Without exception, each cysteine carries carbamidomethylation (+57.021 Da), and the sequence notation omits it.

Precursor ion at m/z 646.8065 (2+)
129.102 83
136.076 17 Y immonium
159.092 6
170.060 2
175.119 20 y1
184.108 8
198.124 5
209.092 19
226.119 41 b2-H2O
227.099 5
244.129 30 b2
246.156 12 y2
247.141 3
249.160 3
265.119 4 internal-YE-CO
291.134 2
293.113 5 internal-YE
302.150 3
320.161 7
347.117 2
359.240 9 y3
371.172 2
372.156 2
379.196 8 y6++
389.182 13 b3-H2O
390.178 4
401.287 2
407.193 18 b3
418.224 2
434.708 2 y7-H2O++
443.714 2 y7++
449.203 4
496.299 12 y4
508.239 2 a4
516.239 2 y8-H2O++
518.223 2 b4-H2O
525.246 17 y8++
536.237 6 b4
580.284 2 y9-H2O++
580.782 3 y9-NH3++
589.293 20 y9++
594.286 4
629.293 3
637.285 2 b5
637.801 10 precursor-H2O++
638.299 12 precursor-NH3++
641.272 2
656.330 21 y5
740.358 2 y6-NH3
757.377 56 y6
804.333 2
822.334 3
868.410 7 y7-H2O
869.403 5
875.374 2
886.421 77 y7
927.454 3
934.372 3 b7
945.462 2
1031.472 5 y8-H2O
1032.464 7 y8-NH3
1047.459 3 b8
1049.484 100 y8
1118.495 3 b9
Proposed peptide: DKYETCHLAR, 0.99
Molecular formula: C54H85N17O18S | Calculated mass: 1291.5979 Da | Error: +0.4 ppm | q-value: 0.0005 | Measured neutral mass: 1291.598 Da | Residues whose order the peaks leave open: none

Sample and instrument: The specimen is from Dicentrarchus labrax. The sample: material: blood serum. The peptides result from digestion with trypsin. Measured on Orbitrap Exploris 480.